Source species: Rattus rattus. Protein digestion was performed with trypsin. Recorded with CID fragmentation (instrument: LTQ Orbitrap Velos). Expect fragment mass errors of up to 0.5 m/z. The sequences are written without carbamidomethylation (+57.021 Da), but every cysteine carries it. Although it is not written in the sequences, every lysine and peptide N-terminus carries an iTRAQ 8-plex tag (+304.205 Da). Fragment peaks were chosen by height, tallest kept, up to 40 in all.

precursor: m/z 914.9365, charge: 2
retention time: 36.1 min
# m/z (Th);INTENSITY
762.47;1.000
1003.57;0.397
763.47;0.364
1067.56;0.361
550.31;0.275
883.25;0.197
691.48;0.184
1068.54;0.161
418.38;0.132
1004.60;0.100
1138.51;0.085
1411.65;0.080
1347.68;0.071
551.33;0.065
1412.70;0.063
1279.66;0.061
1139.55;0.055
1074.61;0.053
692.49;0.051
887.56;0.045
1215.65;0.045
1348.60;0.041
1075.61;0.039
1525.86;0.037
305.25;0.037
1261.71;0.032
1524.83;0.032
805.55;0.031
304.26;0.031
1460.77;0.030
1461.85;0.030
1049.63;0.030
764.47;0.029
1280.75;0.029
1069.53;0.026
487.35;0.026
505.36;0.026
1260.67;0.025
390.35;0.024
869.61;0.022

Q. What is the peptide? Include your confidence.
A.
1. LSADNM[Oxidation]DPDFVER: secure, 99%

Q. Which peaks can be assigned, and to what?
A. 762.47 y6, 763.47 y6 13C, 1067.56 b7, 550.31 y4, 691.48 b4, 1068.54 b7 13C, 418.38 b1, 1138.51 y9, 1411.65 y12, 551.33 y4 13C, 1412.70 y12 13C, 1279.66 b9, 1139.55 y9 13C, 692.49 b4 13C, 1525.86 b11, 1261.71 b9-H2O, 805.55 b5, 304.26 y2, 1049.63 b7-H2O, 1280.75 b9 13C, 487.35 b2-H2O, 505.36 b2, 390.35 a1